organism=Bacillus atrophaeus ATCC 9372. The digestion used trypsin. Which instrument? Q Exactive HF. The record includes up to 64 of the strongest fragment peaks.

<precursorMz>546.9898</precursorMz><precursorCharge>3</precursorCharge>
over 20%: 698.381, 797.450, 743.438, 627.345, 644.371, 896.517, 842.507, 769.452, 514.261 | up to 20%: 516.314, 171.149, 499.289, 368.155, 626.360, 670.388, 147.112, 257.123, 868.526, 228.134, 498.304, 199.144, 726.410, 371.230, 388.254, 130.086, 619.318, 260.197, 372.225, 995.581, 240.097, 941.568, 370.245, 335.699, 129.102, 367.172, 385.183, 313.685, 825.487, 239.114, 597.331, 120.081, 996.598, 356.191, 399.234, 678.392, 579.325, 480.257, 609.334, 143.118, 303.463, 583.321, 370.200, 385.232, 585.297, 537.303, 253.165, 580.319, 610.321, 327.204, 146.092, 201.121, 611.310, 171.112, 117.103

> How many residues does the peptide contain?
A total of 14 residues.

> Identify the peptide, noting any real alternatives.
IREDLAVVVQQQLK [near certain, 99%]

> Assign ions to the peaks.
129.102 y1-H2O, 130.086 y1-NH3, 143.118 int(AV-CO), 147.112 y1, 171.112 int(AV), 171.149 int(VV-CO), 199.144 int(VV), 228.134 int(VQ), 253.165 b2-NH3, 257.123 int(QQ), 260.197 y2, 327.204 int(VVQ), 356.191 int(VQQ), 370.245 y3-H2O, 371.230 y3-NH3, 372.225 y6^2, 385.183 int(QQQ), 388.254 y3, 399.234 b3, 498.304 y4-H2O, 499.289 y4-NH3, 514.261 b4, 516.314 y4, 609.334 b5-H2O, 610.321 b5-NH3, 626.360 b11^2, 627.345 b5, 644.371 y5, 670.388 a6, 698.381 b6, 726.410 y6-NH3, 743.438 y6, 769.452 a7, 797.450 b7, 825.487 y7-NH3, 842.507 y7, 868.526 a8, 896.517 b8, 941.568 y8, 995.581 b9

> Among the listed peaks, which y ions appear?
y1, y2, y3, y4, y5, y6, y7 and y8.

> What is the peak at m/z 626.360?
The ion at m/z 626.360 is b11^2, corresponding to the first 11 residues (IREDLAVVVQQ), charge 2+.